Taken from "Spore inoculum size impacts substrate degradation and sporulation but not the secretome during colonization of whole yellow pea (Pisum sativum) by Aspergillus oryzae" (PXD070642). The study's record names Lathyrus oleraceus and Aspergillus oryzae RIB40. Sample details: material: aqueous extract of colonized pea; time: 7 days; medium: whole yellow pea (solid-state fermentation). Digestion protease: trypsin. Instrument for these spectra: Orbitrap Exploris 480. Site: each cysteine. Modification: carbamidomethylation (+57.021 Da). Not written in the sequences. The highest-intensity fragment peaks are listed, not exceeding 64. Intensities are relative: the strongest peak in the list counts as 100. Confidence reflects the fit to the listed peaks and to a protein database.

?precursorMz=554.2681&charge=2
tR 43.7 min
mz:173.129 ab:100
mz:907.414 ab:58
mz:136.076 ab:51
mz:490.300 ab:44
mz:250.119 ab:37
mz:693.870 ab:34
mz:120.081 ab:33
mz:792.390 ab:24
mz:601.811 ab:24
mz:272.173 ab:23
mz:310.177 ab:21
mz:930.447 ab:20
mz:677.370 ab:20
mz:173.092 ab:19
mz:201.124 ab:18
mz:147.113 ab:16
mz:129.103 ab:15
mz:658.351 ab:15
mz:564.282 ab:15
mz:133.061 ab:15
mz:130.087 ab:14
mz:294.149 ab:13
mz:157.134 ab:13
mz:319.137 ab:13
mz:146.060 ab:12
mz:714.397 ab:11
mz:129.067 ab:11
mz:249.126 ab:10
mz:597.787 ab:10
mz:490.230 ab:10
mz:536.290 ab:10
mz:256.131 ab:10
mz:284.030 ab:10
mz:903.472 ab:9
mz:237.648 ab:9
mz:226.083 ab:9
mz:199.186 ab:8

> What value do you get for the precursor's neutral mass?
1106.522 Da, calculated as (m/z − 1.00728) × 2.

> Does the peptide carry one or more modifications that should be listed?
None.

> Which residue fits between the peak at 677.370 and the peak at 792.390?
Peak-to-peak difference 115.020; matches aspartate (D), residue mass 115.027.

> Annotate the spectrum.
ion	m/z
y2+	272.173
y4+	564.282
y5+	677.370
y6+	792.390
y7+	907.414
b2+	201.124
a2+	173.129
immonium Y	136.076

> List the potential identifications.
SIDDLYEPR, 99%

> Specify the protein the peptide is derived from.
DNA, SC111 (AO090701000824, Q2U7I7, Aspergillus oryzae), residues 329 to 337.

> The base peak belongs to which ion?
The ion a2+ gives the peak at m/z 173.129; it corresponds to the first 2 residues (SI), charge 1+, minus CO.

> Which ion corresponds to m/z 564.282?
You are looking at y4+ at m/z 564.282, which corresponds to the last 4 residues (YEPR), charge 1+.

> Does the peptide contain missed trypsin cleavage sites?
The peptide contains none.